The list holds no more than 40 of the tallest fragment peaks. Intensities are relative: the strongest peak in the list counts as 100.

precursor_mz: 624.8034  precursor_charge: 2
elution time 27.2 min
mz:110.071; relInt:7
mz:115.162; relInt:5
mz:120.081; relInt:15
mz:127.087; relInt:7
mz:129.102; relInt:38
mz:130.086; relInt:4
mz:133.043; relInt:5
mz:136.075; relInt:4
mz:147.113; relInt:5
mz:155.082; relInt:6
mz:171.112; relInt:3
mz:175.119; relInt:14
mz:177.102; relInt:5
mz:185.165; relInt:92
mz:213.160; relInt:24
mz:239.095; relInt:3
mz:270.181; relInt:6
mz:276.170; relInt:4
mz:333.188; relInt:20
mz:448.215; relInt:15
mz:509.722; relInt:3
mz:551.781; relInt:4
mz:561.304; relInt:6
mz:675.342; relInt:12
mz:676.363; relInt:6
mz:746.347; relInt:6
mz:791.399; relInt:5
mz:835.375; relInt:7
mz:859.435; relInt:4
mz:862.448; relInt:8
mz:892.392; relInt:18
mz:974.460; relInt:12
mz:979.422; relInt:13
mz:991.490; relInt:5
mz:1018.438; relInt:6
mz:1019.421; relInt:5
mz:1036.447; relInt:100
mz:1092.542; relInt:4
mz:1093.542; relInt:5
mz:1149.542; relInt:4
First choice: VIGSGC[+57.0215]NLDSAR, 99%
Modified residues: carbamidomethylation on C6
Calculated monoisotopic mass: 1247.5928 Da
Error: -0.5 ppm
Matched intensity: 69%
Bonds covered: 10 of 11
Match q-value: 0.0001
Precursor neutral mass: 1247.592 Da
Peak annotations: 133.043: C(cam) immonium, 171.112: internal IG, 175.119: y1, 185.165: a2, 213.160: b2, 270.181: b3, 333.188: y3, 448.215: y4, 509.722: y10-H2O++, 561.304: y5, 675.342: y6, 835.375: y7, 892.392: y8, 979.422: y9, 1018.438: y10-H2O, 1019.421: y10-NH3, 1036.447: y10, 1149.542: y11

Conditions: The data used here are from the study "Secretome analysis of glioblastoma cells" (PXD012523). Species sampled: Homo sapiens. Digest: trypsin. Fragmentation was carried out by HCD, with Q Exactive as the instrument.